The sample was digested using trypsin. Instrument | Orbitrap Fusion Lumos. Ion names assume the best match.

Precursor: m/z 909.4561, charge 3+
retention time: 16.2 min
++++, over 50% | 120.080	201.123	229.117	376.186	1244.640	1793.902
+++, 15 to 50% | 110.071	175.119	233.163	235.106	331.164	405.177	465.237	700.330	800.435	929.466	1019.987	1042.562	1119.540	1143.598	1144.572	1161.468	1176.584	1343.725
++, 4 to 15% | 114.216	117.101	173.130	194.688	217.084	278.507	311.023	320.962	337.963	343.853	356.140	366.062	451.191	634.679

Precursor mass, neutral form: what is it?
A neutral mass of 2725.346 Da follows from (m/z − 1.00728) × 3.

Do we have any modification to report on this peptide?
Nope.

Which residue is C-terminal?
Arginine, i.e. R.

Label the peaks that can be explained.
Imm-H = 110.071, Imm-F = 120.080, y1 = 175.119, a2 = 201.123, b2 = 229.117, b3 = 376.186, int(PESH) = 451.191, y7++ = 465.237, y6 = 800.435, y7 = 929.466, y8 = 1042.562, y19++ = 1119.540, y9 = 1143.598, b20++ = 1144.572, y10 = 1244.640, y11 = 1343.725, y15 = 1793.902

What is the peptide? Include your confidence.
DLFITVDEPESHVTTIETFITYR (confidence 0.99)

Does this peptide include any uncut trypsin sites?
No.

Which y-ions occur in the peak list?
y1, y6, y7, y8, y9, y10, y11, y15 and y19.